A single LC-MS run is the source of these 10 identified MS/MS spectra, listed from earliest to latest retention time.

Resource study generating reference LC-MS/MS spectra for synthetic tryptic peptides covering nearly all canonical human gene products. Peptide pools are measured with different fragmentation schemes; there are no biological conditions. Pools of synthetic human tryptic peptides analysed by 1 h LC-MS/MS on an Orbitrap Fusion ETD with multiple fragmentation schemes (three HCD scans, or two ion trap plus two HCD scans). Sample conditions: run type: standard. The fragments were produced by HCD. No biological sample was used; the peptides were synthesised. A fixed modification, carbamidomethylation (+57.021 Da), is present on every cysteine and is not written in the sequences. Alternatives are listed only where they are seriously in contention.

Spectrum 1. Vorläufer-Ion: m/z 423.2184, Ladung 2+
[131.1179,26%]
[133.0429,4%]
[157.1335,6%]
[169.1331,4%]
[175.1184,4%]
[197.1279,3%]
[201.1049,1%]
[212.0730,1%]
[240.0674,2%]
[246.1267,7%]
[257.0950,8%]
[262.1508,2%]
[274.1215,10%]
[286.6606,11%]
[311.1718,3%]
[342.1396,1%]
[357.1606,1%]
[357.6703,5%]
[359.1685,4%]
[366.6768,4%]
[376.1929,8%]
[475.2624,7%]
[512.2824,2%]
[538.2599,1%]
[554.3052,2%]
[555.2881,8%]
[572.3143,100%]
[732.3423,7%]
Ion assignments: 175.12 -> y1; 262.15 -> y2; 376.19 -> y3; 475.26 -> y4; 572.31 -> y5; 286.66 -> y5^2; 732.34 -> y6; 366.68 -> y6^2; 274.12 -> b2; 359.17 -> y3-NH3; 554.31 -> y5-H2O; 555.29 -> y5-NH3; 357.67 -> y6-H2O^2; 246.13 -> a2; 169.13 -> int PV-CO; 197.13 -> int PV; 311.17 -> int PVN; 357.16 -> int CPV; 133.04 -> immonium C(cam)
Best match: ICPVNSR (99%)

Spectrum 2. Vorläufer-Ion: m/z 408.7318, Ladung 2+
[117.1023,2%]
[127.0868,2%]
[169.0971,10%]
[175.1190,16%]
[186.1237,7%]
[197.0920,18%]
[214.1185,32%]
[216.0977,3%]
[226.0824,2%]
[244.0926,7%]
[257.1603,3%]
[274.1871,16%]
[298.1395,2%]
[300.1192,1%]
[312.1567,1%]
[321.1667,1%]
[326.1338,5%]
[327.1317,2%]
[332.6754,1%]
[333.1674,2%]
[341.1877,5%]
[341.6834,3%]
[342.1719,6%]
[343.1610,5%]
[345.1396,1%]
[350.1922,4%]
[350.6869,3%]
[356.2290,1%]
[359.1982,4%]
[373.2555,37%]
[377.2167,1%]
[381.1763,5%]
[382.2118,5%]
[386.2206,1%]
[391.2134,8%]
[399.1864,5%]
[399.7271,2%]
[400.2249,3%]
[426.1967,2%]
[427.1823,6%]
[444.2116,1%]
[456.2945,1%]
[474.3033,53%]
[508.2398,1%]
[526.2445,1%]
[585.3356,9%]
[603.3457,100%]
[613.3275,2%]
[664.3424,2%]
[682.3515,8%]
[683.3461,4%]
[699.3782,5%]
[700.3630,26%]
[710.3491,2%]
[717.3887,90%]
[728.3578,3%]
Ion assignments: 175.12 -> y1; 274.19 -> y2; 373.26 -> y3; 474.30 -> y4; 603.35 -> y5; 717.39 -> y6; 359.20 -> y6^2; 214.12 -> b2; 343.16 -> b3; 444.21 -> b4; 257.16 -> y2-NH3; 356.23 -> y3-NH3; 456.29 -> y4-H2O; 585.34 -> y5-H2O; 699.38 -> y6-H2O; 700.36 -> y6-NH3; 350.19 -> y6-H2O^2; 350.69 -> y6-NH3^2; 197.09 -> b2-NH3; 326.13 -> b3-NH3; 426.20 -> b4-H2O; 427.18 -> b4-NH3; 186.12 -> a2; 399.73 -> prec-H2O^2; 216.10 -> int NE-CO; 226.08 -> int NE-H2O; 244.09 -> int NE; 327.13 -> int NET-H2O; 345.14 -> int NET
Best match: VNETVVR (99%)

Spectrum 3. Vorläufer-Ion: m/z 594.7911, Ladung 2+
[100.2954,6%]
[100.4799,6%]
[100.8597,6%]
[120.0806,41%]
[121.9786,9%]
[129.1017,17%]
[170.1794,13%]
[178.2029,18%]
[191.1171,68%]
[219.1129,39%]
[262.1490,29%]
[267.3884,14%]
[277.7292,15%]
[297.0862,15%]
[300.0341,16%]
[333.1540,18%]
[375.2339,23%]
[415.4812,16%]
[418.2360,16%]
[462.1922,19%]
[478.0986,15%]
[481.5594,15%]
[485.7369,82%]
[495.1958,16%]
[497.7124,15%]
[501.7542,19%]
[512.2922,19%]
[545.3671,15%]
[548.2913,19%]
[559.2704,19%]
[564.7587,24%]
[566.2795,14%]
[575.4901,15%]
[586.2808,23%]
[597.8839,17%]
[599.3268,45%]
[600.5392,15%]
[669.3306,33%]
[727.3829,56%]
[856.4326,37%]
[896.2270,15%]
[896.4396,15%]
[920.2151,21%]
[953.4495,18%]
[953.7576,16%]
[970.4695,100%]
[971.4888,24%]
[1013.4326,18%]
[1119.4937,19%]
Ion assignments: 262.15 -> y2; 375.23 -> y3; 512.29 -> y4; 599.33 -> y5; 727.38 -> y6; 856.43 -> y7; 970.47 -> y8; 485.74 -> y8^2; 559.27 -> y9^2; 219.11 -> b2; 333.15 -> b3; 462.19 -> b4; 953.45 -> y8-NH3; 191.12 -> a2; 586.28 -> prec-NH3^2; 120.08 -> immonium F
Best match: AFNEQSHLSR (99%)

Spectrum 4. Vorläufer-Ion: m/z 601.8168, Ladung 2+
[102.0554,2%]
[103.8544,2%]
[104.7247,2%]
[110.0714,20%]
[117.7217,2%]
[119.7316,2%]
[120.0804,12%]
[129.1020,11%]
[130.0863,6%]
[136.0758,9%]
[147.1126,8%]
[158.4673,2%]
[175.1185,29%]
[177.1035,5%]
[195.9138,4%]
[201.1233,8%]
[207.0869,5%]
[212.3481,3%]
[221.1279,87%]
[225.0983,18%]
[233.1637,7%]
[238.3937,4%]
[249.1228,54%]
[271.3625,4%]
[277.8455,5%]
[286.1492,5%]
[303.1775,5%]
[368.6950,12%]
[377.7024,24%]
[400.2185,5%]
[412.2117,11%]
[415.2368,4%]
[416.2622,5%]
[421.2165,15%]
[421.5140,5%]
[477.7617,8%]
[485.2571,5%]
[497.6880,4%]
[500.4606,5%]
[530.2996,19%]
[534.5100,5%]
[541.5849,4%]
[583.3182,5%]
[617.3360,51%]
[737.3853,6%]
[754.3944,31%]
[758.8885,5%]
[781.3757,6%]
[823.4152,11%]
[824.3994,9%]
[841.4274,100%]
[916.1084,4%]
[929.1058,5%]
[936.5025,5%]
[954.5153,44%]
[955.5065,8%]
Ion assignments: 175.12 -> y1; 303.18 -> y2; 416.26 -> y3; 530.30 -> y4; 617.34 -> y5; 754.39 -> y6; 377.70 -> y6^2; 841.43 -> y7; 421.22 -> y7^2; 954.52 -> y8; 477.76 -> y8^2; 249.12 -> b2; 286.15 -> y2-NH3; 368.70 -> y6-H2O^2; 823.42 -> y7-H2O; 824.40 -> y7-NH3; 412.21 -> y7-H2O^2; 936.50 -> y8-H2O; 221.13 -> a2; 201.12 -> int IS; 207.09 -> int SH-H2O; 225.10 -> int SH; 110.07 -> immonium H; 120.08 -> immonium F
Best match: TFISHSNLQR (99%)

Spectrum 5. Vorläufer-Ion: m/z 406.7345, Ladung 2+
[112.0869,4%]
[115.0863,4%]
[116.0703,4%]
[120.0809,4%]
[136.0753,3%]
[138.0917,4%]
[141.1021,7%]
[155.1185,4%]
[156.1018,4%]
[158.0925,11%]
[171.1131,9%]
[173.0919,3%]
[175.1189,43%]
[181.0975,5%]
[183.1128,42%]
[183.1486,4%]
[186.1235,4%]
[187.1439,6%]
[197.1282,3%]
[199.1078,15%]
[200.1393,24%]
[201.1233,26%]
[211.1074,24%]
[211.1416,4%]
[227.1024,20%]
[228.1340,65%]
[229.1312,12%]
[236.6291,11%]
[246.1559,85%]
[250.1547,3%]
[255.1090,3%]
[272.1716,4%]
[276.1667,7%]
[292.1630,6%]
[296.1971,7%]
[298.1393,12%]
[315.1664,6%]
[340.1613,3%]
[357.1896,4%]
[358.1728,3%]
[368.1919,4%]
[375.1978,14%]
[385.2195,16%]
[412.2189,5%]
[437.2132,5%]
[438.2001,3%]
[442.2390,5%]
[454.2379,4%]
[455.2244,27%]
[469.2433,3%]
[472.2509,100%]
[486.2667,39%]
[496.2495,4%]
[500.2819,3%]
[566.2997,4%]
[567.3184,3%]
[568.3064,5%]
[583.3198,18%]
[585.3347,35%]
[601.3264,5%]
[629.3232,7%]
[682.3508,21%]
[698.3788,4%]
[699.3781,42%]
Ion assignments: 175.12 -> y1; 246.16 -> y2; 375.20 -> y3; 472.25 -> y4; 236.63 -> y4^2; 585.33 -> y5; 699.38 -> y6; 228.13 -> b2; 567.32 -> b5; 158.09 -> y1-NH3; 229.13 -> y2-NH3; 357.19 -> y3-H2O; 358.17 -> y3-NH3; 454.24 -> y4-H2O; 455.22 -> y4-NH3; 568.31 -> y5-NH3; 682.35 -> y6-NH3; 211.11 -> b2-NH3; 200.14 -> a2; 199.11 -> int PE-CO; 227.10 -> int PE; 298.14 -> int PEA; 112.09 -> immonium R-NH3
Best match: INLPEAR (99%)

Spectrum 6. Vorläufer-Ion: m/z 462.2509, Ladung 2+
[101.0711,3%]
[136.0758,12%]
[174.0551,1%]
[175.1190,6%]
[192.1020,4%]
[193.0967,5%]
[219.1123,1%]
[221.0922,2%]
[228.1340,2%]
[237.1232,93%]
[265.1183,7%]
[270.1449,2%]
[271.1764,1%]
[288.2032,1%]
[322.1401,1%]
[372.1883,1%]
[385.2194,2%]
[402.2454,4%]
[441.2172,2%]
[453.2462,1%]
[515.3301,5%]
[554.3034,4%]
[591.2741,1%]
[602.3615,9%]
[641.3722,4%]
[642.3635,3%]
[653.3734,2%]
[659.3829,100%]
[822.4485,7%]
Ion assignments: 175.12 -> y1; 288.20 -> y2; 402.25 -> y3; 515.33 -> y4; 602.36 -> y5; 659.38 -> y6; 822.45 -> y7; 265.12 -> b2; 322.14 -> b3; 271.18 -> y2-NH3; 385.22 -> y3-NH3; 641.37 -> y6-H2O; 642.36 -> y6-NH3; 237.12 -> a2; 453.25 -> prec-H2O^2; 193.10 -> int YG-CO; 221.09 -> int YG; 228.13 -> int IN; 372.19 -> int GSIN; 136.08 -> immonium Y
Best match: TYGSINLR (99%)

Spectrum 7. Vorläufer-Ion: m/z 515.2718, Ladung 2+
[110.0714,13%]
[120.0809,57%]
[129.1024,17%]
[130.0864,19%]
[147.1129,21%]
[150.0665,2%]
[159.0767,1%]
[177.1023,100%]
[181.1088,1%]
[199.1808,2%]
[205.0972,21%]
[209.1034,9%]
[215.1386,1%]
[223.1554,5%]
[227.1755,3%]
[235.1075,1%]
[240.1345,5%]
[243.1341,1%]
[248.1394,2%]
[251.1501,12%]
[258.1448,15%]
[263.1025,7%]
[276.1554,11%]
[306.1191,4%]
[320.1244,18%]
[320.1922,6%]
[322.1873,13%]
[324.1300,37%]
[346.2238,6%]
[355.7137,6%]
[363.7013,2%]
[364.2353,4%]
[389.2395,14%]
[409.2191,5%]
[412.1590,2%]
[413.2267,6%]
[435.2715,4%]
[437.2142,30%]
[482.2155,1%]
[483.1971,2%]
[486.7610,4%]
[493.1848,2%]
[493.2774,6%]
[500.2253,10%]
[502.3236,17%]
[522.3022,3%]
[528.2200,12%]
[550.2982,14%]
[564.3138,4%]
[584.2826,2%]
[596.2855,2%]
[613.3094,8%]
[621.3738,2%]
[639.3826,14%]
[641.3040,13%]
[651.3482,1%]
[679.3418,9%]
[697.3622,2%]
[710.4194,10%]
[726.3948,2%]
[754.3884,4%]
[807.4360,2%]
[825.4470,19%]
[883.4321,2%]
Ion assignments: 147.11 -> y1; 276.16 -> y2; 389.24 -> y3; 502.32 -> y4; 639.38 -> y5; 320.19 -> y5^2; 710.42 -> y6; 355.71 -> y6^2; 825.45 -> y7; 413.23 -> y7^2; 486.76 -> y8^2; 205.10 -> b2; 320.12 -> b3; 528.22 -> b5; 641.30 -> b6; 754.39 -> b7; 883.43 -> b8; 129.10 -> y1-H2O; 130.09 -> y1-NH3; 258.14 -> y2-H2O; 621.37 -> y5-H2O; 807.44 -> y7-H2O; 177.10 -> a2; 500.23 -> a5; 613.31 -> a6; 726.39 -> a7; 181.11 -> int AH-CO; 199.18 -> int LL-CO; 209.10 -> int AH; 215.14 -> int LE-CO; 223.16 -> int HL-CO; 227.18 -> int LL; 235.11 -> int FD-CO; 243.13 -> int LE; 251.15 -> int HL; 263.10 -> int FD; 322.19 -> int AHL; 324.13 -> int DAH; 364.24 -> int HLL; 435.27 -> int AHLL; 437.21 -> int DAHL; 493.28 -> int HLLE; 110.07 -> immonium H; 120.08 -> immonium F
Best match: GFDAHLLEK (99%)

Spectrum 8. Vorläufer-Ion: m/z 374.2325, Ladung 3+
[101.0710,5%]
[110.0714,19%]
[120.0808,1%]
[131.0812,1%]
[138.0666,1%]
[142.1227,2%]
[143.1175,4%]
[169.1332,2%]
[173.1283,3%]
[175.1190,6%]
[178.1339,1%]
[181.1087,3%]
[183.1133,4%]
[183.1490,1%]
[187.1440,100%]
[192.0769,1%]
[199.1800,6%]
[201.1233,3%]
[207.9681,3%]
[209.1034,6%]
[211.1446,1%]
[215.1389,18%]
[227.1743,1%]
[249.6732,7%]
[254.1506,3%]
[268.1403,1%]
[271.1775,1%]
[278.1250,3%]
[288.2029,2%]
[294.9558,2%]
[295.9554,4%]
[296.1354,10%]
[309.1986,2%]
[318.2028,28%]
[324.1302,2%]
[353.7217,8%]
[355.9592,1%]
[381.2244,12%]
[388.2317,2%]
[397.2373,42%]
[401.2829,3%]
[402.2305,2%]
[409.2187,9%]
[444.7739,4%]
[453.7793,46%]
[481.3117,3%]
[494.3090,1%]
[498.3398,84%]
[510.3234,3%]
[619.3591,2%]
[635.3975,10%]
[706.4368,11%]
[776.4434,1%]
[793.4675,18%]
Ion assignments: 175.12 -> y1; 288.20 -> y2; 401.28 -> y3; 498.34 -> y4; 249.67 -> y4^2; 635.40 -> y5; 318.20 -> y5^2; 706.44 -> y6; 353.72 -> y6^2; 793.47 -> y7; 397.24 -> y7^2; 453.78 -> y8^2; 510.32 -> y9^2; 215.14 -> b2; 271.18 -> y2-NH3; 481.31 -> y4-NH3; 776.44 -> y7-NH3; 388.23 -> y7-H2O^2; 444.77 -> y8-H2O^2; 187.14 -> a2; 173.13 -> int IS-CO; 181.11 -> int AH-CO; 183.11 -> int IS-H2O; 183.15 -> int PI-CO; 199.18 -> int LI-CO; 201.12 -> int IS; 209.10 -> int AH; 211.14 -> int PI; 227.17 -> int LI; 278.13 -> int SAH-H2O; 296.14 -> int SAH; 409.22 -> int ISAH; 110.07 -> immonium H
Best match: TLISAHPIIR (99%)

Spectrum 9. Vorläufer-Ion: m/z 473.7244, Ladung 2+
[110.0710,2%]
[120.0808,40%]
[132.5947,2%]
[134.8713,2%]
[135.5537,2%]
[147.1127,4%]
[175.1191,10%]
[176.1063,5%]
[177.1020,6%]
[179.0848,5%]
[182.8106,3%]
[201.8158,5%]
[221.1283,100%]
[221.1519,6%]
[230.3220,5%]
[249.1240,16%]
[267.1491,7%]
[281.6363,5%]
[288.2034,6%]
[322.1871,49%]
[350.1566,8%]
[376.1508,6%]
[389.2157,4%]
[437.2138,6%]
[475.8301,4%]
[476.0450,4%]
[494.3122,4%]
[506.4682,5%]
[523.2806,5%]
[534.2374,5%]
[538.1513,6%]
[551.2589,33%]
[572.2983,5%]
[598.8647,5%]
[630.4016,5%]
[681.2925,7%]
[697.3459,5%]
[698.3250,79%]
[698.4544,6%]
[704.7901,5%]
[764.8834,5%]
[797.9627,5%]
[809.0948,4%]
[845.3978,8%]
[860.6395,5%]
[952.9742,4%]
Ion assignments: 175.12 -> y1; 322.19 -> y2; 437.21 -> y3; 551.26 -> y4; 698.33 -> y5; 845.40 -> y6; 249.12 -> b2; 534.24 -> y4-NH3; 681.29 -> y5-NH3; 221.13 -> a2; 120.08 -> immonium F
Best match: TFFNDFR (99%)

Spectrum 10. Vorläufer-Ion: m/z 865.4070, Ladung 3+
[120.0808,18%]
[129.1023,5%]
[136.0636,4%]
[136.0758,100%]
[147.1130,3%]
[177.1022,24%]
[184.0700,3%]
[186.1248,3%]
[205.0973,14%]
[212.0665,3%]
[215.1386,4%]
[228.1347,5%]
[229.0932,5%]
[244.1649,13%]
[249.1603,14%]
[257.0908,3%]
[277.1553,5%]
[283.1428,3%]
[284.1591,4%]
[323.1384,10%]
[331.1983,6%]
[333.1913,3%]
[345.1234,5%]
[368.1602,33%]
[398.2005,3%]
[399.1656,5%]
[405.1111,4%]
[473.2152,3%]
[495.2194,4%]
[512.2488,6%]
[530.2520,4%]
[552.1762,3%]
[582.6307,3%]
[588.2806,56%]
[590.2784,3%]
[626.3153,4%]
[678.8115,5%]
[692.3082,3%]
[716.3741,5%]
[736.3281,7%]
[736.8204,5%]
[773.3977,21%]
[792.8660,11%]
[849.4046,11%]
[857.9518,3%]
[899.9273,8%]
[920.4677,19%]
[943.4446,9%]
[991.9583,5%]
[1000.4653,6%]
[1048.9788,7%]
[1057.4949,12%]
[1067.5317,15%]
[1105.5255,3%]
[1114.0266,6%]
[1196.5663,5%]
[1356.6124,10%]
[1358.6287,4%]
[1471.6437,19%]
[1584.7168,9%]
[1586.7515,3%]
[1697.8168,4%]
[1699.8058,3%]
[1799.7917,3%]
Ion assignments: 147.11 -> y1; 244.16 -> y2; 331.20 -> y3; 588.28 -> y5; 716.37 -> y6; 773.40 -> y7; 920.47 -> y8; 1067.53 -> y9; 1196.57 -> y10; 1356.61 -> y11; 678.81 -> y11^2; 1471.64 -> y12; 736.33 -> y12^2; 1584.72 -> y13; 792.87 -> y13^2; 1697.82 -> y14; 849.40 -> y14^2; 899.93 -> y15^2; 943.44 -> y16^2; 1000.47 -> y17^2; 1057.49 -> y18^2; 1114.03 -> y19^2; 205.10 -> b2; 368.16 -> b3; 129.10 -> y1-H2O; 473.22 -> y4-H2O; 590.28 -> y10-NH3^2; 991.96 -> y17-NH3^2; 1048.98 -> y18-NH3^2; 1105.53 -> y19-NH3^2; 692.31 -> b6-NH3; 177.10 -> a2; 186.12 -> int GK; 215.14 -> int TL; 228.13 -> int LN; 229.09 -> int NN; 249.16 -> int YL-CO; 277.16 -> int YL; 333.19 -> int FGK; 345.12 -> int PCS; 552.18 -> int DCEF; 120.08 -> immonium F; 136.08 -> immonium Y
Best match: GFYLNNSTLLDCEFFGKPCSPK (99%)